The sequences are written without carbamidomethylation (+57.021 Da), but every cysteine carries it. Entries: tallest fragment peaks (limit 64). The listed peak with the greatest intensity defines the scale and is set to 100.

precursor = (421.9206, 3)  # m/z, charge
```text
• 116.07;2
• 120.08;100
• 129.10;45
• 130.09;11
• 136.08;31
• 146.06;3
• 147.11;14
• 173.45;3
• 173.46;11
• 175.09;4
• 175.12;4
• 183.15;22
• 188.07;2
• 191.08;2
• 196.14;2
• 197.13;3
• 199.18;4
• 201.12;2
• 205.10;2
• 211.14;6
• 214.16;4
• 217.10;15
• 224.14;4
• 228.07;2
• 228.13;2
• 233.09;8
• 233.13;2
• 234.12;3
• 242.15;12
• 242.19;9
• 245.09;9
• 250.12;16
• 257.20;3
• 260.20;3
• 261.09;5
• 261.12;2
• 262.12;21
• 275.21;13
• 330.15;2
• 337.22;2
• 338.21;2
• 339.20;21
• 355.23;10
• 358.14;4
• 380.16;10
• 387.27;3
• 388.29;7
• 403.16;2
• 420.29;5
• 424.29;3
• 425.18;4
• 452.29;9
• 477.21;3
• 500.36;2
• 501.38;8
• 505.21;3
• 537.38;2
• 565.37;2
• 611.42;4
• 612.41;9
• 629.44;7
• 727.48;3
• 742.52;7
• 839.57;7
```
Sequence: FNYPIQLLKK (confident, 99%)
PTMs: none
Precursor mass error: +1.0 ppm
Intensity explained: 74%
Bond coverage: 8 of 9
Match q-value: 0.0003
Species: Fusobacterium nucleatum
Residues the ladder does not order: F1-N2
Marked peaks:
Imm-F	120.08
y1-H2O	129.10
y1-NH3	130.09
Imm-Y	136.08
y1	147.11
int. PI-CO	183.15
int. PI	211.14
int. IQ-CO	214.16
int. YP-CO	233.13
a2	234.12
int. IQ	242.15
int. LK	242.19
b2-NH3	245.09
y2-H2O	257.20
int. YP	261.12
b2	262.12
y2	275.21
int. PIQ	339.20
int. IQL	355.23
y3	388.29
y7++	420.29
b3	425.18
int. PIQL	452.29
y4	501.38
b4-NH3	505.21
int. PIQLL	565.37
y5-NH3	612.41
y5	629.44
y6	742.52
y7	839.57

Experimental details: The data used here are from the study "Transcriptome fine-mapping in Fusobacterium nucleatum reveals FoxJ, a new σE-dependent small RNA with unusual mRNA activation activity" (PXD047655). The sample analysed here came from Fusobacterium nucleatum subsp. nucleatum ATCC 23726. Sample details: strain: ATCC 23726; material: cells; genome: NZ_CP028109.1. The digest was prepared with trypsin. Instrument: Orbitrap Fusion, HCD.